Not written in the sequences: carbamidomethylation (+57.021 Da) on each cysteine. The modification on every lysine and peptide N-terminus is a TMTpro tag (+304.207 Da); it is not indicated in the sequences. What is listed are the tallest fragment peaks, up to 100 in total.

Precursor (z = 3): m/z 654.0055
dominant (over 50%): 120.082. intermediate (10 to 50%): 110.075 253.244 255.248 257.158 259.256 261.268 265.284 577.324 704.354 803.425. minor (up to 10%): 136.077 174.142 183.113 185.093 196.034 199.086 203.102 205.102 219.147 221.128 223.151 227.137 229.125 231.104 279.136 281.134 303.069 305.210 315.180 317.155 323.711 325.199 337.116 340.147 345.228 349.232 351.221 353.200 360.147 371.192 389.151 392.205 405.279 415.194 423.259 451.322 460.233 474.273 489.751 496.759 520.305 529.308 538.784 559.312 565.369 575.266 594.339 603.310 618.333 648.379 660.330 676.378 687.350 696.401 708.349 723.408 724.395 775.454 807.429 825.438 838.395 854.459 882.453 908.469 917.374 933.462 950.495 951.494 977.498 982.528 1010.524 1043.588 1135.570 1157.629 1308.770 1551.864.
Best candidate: GASGFTGQFVTEEVAR
How sure: near certain, 99%
Formula: C80[13C]7H135N21[15N]2O28; Calculated monoisotopic mass: 1959.0022 Da; Precursor mass error: -3.9 ppm; Explained intensity: 38%; Backbone bonds with an ion: 11 of 15; Protein match: Saccharopine dehydrogenase-like oxidoreductase (Sccpdh, A0A3L7HIG1); Observed mass: 1958.995 Da; Cleavage: one end was not made by the enzyme; Order not fixed by the main ion series: G1-S3, V14-R16
Peak assignments:
m/z 345.228: y3+
m/z 474.273: y4+
m/z 603.310: y5+
m/z 704.354: y6+
m/z 803.425: y7+
m/z 950.495: y8+
m/z 1135.570: y10+
m/z 520.305: b3+
m/z 577.324: b4+
m/z 724.395: b5+
m/z 825.438: b6+
m/z 882.453: b7+
m/z 1010.524: b8+
m/z 229.125: y2-NH3+
m/z 933.462: y8-NH3+
m/z 559.312: b4-H2O+
m/z 807.429: b6-H2O+
m/z 405.279: a2+
m/z 696.401: a5+
m/z 982.528: a8+
m/z 120.082: immonium F

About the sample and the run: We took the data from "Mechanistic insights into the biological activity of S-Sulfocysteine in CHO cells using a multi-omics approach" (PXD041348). Derived from Cricetulus griseus. Experimental condition: run type: fraction series; strain: CHO-K1 GS; material: cells; extract: tryptic peptides, high pH reversed-phase fraction; fraction: fraction 2. The protease used was trypsin. The mass spectrometer was timsTOF Pro.